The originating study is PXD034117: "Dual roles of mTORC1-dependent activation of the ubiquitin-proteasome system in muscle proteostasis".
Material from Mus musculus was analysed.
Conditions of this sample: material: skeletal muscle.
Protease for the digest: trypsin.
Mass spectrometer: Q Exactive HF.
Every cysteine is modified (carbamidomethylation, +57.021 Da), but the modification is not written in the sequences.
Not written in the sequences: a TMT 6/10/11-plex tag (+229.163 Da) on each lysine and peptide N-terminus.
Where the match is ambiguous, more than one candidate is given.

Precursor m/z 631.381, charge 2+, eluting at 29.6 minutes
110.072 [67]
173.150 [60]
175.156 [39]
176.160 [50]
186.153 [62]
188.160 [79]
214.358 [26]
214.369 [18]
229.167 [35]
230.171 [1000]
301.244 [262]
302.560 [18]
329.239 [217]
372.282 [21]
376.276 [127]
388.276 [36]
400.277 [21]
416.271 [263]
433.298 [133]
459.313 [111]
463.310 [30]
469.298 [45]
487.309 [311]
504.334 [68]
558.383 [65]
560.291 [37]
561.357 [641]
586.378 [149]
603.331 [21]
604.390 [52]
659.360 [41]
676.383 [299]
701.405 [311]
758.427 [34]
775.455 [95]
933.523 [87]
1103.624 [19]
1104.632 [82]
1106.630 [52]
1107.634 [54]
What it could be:
  VSAVN[+0.9840]GAGK	99%
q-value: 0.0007
Taxon: Mus musculus
Precursor neutral mass: 1260.747 Da
Stretches of unproven order: none
What each peak is:
376.276	y1 +K
433.298	y2 +G
504.334	y3 +A
561.357	y4 +G
676.383	y5 +N[+0.9840]
775.455	y6 +V
933.523	y8 +SA
329.239	b1 +V
416.271	b2 +S
487.309	b3 +A
586.378	b4 +V
701.405	b5 +N[+0.9840]
758.427	b6 +G
659.360	y5-17
469.298	b3-18
301.244	a1
388.276	a2
459.313	a3
558.383	a4
230.171	tag ion